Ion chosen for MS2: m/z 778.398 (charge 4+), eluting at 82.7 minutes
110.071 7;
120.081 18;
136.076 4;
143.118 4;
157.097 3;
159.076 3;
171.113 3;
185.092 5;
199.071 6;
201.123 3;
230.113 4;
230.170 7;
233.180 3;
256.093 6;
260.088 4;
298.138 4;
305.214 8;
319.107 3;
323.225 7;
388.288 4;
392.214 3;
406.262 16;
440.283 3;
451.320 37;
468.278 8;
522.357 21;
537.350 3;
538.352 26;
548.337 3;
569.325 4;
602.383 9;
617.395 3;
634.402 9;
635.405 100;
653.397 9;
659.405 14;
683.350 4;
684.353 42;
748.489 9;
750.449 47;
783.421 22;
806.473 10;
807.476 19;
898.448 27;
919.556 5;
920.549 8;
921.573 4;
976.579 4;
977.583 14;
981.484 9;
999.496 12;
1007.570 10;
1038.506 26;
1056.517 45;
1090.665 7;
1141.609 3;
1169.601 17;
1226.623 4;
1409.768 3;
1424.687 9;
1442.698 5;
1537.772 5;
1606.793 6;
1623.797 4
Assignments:
451.32  y1 +K[+304.2071]
538.35  y2 +S
635.41  y3 +P
748.49  y4 +L
1007.57  y7 +SGD
468.28  b1 +[+304.2071]-Y
569.33  b2 +T
684.35  b3 +D
783.42  b4 +V
898.45  b5 +D
999.50  b6 +T
1056.52  b7 +G
1169.60  b8 +L
1226.62  b9 +G
1442.70  b11 +TD
617.40  y3-H2O
981.48  b6-H2O
1038.51  b7-H2O
1424.69  b11-H2O
1537.77  b12-H2O
440.28  a1
1141.61  a8
143.12  int GL-CO
157.10  int PS-CO
159.08  int TG
171.11  int GL
185.09  int PS
201.12  int LS
230.11  int TQ
260.09  int SGD
136.08  immonium Y
305.21  intact tag
Suggested sequence: [+304.2071]-YTDVDTGLGTDLSMTTQSGDLPSK[+304.2071] (very high, 99%)
Mods: a TMTpro tag on the N-terminus and a TMTpro tag on K24
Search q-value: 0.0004
Observed mass: 3109.563 Da
Order not fixed by the main ion series: T10-D11, L12-Q17, S18-D20

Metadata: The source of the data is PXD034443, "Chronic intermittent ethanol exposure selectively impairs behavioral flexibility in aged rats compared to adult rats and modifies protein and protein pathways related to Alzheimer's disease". Material from Rattus norvegicus was analysed. Recorded for this sample: material: hippocampus; time: young adult (8 weeks old at start); tmt mix: ethanol gavage and water gavage rats; fraction: 19. Digestion protease: trypsin. The peptides were measured on Q Exactive HF.